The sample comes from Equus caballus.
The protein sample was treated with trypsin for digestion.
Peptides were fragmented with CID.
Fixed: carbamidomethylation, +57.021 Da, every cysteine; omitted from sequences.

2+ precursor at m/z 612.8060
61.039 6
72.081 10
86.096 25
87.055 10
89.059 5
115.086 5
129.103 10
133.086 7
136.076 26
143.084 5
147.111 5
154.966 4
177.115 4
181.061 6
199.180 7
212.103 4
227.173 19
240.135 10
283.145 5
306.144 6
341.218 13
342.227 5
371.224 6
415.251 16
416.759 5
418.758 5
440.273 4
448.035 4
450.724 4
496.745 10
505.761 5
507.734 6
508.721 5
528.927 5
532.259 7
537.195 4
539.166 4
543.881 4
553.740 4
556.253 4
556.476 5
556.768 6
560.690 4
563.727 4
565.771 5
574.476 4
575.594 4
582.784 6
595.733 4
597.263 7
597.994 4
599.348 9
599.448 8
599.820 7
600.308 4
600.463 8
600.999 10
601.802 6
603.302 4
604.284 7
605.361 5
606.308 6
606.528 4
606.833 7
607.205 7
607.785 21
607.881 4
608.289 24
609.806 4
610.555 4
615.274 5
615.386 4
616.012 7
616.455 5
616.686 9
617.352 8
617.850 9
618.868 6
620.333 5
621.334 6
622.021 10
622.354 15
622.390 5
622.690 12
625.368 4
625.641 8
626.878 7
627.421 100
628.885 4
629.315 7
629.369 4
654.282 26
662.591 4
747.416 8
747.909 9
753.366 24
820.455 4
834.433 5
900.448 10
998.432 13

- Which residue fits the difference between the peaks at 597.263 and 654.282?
  It works out to 57.019, which fits glycine (G) (residue mass 57.021).

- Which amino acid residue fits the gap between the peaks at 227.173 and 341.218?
  A gap of 114.045 fits asparagine (N), residue mass 114.043.

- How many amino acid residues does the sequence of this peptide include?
  It has 11 residues.

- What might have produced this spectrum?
  ILNMVGYSGDR (0.99)

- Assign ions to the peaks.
  immonium V at 72.081, immonium L/I at 86.096, immonium N at 87.055, immonium Y at 136.076, a2 at 199.180, b2 at 227.173, b3 at 341.218, y10^2 at 556.253, y5 at 597.263, precursor-NH3^2 at 604.284, y6 at 654.282, y7 at 753.366, y9 at 998.432